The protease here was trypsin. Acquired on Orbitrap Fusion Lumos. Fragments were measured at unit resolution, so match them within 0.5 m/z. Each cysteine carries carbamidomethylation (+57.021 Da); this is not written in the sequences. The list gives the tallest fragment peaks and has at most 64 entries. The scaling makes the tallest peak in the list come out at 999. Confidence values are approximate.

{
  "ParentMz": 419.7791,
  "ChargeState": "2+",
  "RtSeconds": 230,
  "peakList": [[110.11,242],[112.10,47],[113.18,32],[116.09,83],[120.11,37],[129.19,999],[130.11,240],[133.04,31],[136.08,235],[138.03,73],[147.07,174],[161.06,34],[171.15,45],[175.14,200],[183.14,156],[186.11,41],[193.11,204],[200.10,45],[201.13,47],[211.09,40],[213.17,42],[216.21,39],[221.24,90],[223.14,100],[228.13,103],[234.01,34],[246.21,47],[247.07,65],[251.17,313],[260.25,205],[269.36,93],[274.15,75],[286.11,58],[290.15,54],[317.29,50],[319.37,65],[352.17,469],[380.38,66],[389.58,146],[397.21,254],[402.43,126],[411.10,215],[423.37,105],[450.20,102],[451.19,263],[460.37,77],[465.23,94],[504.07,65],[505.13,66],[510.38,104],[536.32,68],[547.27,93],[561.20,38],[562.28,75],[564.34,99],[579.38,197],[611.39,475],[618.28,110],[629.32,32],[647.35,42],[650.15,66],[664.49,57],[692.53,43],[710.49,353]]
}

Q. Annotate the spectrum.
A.
  129.19 y1-H2O
  611.39 y5
  710.49 y6
  397.21 y3
  110.11 H immonium
  260.25 y2
  579.38 b5
  147.07 y1
  510.38 y4
  228.13 b2
  562.28 b5-NH3
  664.49 a6
  200.10 a2
  211.09 b2-NH3

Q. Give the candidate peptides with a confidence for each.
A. KVTLHIK (prob. 99%)

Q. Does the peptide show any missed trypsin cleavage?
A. Yes, 1: after K1.

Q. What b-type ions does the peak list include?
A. b2 and b5.

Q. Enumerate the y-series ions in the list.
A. y1, y2, y3, y4, y5 and y6.

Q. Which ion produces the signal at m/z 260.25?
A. m/z 260.25 represents y2, namely the last 2 residues (IK), charge 1+.